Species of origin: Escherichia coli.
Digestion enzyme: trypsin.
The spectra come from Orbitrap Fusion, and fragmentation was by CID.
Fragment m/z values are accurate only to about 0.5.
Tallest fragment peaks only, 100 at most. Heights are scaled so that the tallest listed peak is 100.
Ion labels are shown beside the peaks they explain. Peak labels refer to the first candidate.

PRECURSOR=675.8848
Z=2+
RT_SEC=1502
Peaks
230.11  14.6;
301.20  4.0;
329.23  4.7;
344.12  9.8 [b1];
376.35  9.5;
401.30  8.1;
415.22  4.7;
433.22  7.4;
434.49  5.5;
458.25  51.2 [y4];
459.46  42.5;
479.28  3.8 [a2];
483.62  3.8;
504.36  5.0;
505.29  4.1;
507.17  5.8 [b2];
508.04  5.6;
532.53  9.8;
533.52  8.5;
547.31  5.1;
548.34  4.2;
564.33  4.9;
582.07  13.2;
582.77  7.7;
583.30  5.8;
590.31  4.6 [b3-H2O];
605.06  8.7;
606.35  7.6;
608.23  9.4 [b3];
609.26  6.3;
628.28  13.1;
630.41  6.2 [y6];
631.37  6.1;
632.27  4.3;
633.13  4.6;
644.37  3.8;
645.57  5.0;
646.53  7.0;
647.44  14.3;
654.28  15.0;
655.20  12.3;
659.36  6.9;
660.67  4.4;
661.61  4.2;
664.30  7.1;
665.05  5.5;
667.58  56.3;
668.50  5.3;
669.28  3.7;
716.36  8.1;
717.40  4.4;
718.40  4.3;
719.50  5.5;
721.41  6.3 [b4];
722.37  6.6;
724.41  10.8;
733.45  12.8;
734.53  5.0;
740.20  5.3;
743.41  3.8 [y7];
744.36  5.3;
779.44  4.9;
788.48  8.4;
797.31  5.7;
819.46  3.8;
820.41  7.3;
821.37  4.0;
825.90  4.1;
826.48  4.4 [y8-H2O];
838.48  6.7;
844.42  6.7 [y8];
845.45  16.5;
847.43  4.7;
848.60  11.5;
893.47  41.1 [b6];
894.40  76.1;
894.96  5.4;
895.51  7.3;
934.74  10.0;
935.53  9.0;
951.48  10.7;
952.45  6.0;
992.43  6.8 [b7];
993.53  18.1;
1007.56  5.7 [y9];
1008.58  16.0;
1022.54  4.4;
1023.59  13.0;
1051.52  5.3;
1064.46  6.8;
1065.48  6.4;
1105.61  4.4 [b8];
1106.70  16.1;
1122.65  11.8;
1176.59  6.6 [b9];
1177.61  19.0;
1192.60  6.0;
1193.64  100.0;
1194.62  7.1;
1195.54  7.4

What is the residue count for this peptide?
10 residues in total.

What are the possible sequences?
- [TMT6plex]-NYTIGDVIAR (very high)

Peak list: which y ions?
y4, y6, y7, y8 and y9.

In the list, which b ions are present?
b1, b2, b3, b4, b6, b7, b8 and b9.

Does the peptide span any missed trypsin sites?
Missed cleavages: none.